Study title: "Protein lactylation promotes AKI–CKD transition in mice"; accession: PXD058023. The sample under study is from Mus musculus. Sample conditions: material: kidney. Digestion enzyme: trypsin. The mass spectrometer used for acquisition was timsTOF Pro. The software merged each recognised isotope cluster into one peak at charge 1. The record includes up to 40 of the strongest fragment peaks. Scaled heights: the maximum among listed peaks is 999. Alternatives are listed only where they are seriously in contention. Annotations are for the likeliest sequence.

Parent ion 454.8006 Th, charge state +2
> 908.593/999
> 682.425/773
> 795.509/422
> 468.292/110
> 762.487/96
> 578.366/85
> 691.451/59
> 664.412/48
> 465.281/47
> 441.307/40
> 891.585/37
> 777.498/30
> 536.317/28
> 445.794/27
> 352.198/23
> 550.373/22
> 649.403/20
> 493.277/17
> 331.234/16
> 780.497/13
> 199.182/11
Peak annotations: 908.593 -> parent; 682.425 -> y(5); 795.509 -> y(6); 468.292 -> y(4); 762.487 -> b(6); 578.366 -> b(4); 691.451 -> b(5); 465.281 -> int IK(hib)H; 441.307 -> b(3); 536.317 -> int K(hib)HIA; 445.794 -> parent-H2O++; 352.198 -> int K(hib)H; 550.373 -> a(4); 331.234 -> y(3); 199.182 -> a(2)
Top hit: IIK(hib)HIAK (confidence 0.80); alternatively IIK(hib)HLAK (confidence 0.10)
The I/L forms fit the peaks equally well.
Measured neutral mass: 907.587 Da